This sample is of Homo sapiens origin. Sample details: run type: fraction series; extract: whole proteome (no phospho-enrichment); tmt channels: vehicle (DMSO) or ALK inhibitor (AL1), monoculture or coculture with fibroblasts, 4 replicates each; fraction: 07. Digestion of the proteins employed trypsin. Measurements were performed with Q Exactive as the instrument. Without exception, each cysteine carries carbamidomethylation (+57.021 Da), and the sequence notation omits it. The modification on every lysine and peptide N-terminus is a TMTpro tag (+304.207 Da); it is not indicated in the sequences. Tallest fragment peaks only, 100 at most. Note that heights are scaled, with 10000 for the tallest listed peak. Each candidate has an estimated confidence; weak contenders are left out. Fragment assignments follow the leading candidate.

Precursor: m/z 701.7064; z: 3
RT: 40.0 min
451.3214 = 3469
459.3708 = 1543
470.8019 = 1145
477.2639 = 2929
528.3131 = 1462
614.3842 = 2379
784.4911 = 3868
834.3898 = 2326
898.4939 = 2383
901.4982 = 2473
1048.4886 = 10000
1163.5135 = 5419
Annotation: y1 +K 451.3214, y2 +Y 614.3842, y4 +GL 784.4911, y5 2+ +R 470.8019, y6 2+ +D 528.3131, b2 +GD 477.2639, b5 +NNE 834.3898, b7 +VD 1048.4886, b8 +D 1163.5135
Proposed peptides:
- GDNNEVDDRGLYK [confident]
PTMs: only the fixed ones; Explained intensity: 84%; Bonds covered: 7 of 12; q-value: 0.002; From protein: Signal peptidase complex catalytic subunit SEC11C (SEC11C, Q9BY50); Measured neutral mass: 2102.097 Da